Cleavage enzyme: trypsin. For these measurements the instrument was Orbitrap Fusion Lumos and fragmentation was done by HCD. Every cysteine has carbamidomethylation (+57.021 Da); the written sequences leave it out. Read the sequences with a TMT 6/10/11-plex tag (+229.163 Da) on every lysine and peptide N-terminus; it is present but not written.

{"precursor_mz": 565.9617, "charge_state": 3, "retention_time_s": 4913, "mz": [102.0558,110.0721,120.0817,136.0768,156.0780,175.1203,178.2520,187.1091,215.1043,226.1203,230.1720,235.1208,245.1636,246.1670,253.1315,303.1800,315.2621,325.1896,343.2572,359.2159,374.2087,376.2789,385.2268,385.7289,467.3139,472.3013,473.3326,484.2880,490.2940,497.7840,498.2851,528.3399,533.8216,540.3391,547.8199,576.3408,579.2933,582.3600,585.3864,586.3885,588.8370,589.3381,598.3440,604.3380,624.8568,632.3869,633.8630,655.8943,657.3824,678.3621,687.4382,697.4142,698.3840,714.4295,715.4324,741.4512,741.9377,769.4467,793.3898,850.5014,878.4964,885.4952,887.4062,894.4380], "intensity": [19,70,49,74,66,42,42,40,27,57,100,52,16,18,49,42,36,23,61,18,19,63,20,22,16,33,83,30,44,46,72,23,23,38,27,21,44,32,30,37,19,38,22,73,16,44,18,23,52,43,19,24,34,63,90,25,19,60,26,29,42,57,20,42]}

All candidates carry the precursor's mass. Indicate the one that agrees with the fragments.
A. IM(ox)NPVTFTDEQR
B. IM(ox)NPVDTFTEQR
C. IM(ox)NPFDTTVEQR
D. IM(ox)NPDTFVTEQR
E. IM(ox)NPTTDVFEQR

E, which is IM(ox)NPTTDVFEQR.

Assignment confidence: confident
Assigned peaks:
ion	m/z
imm. E	102.0558
imm. F	120.0817
y1	175.1203
tag ion	230.1720
y2	303.1800
a1	315.2621
b1	343.2572
b2	490.2940
b3-CH4SO	540.3391
a3	576.3408
y4	579.2933
b3	604.3380
y5	678.3621
y6	793.3898
y7	894.4380